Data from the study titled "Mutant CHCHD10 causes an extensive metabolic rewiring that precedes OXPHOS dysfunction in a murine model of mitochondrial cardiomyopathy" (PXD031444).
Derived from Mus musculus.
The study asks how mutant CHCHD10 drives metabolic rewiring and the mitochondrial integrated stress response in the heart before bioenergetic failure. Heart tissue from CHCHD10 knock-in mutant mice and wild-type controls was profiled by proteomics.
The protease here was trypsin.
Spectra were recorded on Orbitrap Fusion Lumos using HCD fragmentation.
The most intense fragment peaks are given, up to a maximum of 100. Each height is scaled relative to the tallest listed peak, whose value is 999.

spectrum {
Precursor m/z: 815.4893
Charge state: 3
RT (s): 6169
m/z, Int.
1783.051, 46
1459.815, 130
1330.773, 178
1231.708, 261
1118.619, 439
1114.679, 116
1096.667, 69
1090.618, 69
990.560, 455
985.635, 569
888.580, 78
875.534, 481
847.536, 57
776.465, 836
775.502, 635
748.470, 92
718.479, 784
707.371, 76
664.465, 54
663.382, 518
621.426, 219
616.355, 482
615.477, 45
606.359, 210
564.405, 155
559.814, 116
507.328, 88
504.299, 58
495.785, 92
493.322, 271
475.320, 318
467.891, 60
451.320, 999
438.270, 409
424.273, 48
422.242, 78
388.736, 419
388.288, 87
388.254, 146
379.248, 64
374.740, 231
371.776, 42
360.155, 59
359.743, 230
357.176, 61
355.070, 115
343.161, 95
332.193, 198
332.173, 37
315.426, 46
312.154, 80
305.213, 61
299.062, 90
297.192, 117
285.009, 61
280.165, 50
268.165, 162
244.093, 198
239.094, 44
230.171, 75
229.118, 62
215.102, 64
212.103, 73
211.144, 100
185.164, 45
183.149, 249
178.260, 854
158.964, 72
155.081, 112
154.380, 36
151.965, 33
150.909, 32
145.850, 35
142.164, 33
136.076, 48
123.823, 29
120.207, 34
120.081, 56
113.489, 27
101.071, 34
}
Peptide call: (tmtpro)-K(ac)MGLVDQLVEPLGPGIK(tmtpro) (confidence 90%)
Molecular formula: C99[13C]14H192N22[15N]4O30S | Mass error: +3.7 ppm | From protein: Trifunctional enzyme subunit alpha, mitochondrial (Hadha, Q8BMS1) | Protein positions: 214-230 | Taxon: Mus musculus | Order not shown by the fragments: none
Explained peaks: y1+ 451.320 | b4+ 776.465 | y4+ 718.479 | y5+ 775.502 | y7+ 985.635 | b3+ 663.382 | b8++ 616.355 | b5+ 875.534 | b6+ 990.560 | b7+ 1118.619 | b4++ 388.736 | b5++ 438.270 | b1+ 475.320 | y7++ 493.322 | b8+ 1231.708 | internal PL-CO 183.149 | y4++ 359.743 | y3+ 621.426 | b2+ 606.359 | internal DQ 244.093 | b3++ 332.193 | b9+ 1330.773 | internal PLG 268.165 | y2+ 564.405 | y5++ 388.254 | b10+ 1459.815 | y8+ 1114.679 | b7++ 559.814 | internal GP 155.081 | internal PL 211.144 | internal VDQ 343.161 | b6++ 495.785 | a4+ 748.470 | y6+ 888.580 | internal PLGPG 422.242 | internal GPG 212.103 | a7+ 1090.618 | y8-H2O+ 1096.667 | internal VD 215.102 | internal VE 229.118 | tag ion 305.213 | internal DQL 357.176 | a5+ 847.536 | imm(Q) 101.071